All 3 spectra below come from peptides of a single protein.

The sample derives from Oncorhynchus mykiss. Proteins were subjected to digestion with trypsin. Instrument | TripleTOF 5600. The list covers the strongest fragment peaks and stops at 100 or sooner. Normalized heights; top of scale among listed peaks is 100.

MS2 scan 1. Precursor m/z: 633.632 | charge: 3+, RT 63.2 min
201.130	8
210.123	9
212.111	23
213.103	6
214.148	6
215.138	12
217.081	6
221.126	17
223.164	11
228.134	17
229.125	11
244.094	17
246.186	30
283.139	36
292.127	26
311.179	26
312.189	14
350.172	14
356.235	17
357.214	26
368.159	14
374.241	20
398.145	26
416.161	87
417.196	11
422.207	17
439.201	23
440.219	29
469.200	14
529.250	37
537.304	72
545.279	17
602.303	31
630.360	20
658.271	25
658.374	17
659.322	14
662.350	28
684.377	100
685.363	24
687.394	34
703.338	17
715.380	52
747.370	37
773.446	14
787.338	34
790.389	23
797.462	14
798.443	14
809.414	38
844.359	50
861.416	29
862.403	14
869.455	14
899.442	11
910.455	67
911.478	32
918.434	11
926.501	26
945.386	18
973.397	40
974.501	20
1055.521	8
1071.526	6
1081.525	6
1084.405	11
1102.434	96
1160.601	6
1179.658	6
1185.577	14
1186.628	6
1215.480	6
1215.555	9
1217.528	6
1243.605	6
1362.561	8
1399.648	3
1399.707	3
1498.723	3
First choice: DYHIEEGEELFYQVK
Reliability: 0.99
Peaks accounted for: {"y2": 246.186, "y3": 374.241, "y4": 537.304, "y5": 684.377, "y6": 797.462, "y7": 926.501, "y8": 1055.521, "b3": 416.161, "b4": 529.250, "b5": 658.271, "b6": 787.338, "b7": 844.359, "b8": 973.397, "b9": 1102.434, "b11": 1362.561, "y3-H2O": 356.235, "y3-NH3": 357.214, "b3-H2O": 398.145, "b9-H2O": 1084.405, "internal QV": 228.134, "internal FYQ": 439.201}

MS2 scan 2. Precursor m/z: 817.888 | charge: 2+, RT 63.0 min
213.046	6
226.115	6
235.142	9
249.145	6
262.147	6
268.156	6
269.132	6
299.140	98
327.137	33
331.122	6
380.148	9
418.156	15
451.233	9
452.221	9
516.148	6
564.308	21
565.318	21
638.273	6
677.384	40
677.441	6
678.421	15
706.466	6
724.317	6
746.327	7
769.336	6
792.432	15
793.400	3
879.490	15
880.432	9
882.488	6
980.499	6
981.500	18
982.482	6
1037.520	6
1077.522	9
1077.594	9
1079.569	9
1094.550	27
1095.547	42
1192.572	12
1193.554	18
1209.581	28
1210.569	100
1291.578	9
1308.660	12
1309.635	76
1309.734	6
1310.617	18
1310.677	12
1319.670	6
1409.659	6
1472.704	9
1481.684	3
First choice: YYVDNTSDILFER
Reliability: 0.99
Peaks accounted for: {"y3": 451.233, "y4": 564.308, "y6": 792.432, "y8": 980.499, "y9": 1094.550, "y10": 1209.581, "y11": 1308.660, "b2": 327.137, "y9-NH3": 1077.522, "y10-NH3": 1192.572, "a2": 299.140, "internal DNTS": 418.156}

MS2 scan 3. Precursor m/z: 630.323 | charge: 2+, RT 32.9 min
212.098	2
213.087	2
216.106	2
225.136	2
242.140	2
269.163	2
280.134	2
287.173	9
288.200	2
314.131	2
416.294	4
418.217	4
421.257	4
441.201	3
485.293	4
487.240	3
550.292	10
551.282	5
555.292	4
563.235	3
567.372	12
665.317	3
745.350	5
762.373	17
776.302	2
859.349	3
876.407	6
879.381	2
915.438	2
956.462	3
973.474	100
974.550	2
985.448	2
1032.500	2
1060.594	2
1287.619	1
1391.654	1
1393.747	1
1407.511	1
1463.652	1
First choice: TGKPNPDEVFR
Reliability: 0.99
Peaks accounted for: {"y3": 421.257, "y4": 550.292, "y5": 665.317, "y6": 762.373, "y7": 876.407, "y8": 973.474, "y8++": 487.240, "y9++": 551.282, "b3": 287.173, "y6-NH3": 745.350, "y8-NH3": 956.462, "b3-H2O": 269.163, "internal PD": 213.087}

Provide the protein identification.
3-hydroxyanthranilate 3,4-dioxygenase (HAAO, A0A8C7PR48).

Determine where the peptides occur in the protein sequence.
DYHIEEGEELFYQVK (48-62), YYVDNTSDILFER (121-133), TGKPNPDEVFR (159-169).

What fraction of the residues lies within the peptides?
Coverage: 39 of 287 residues, 14%.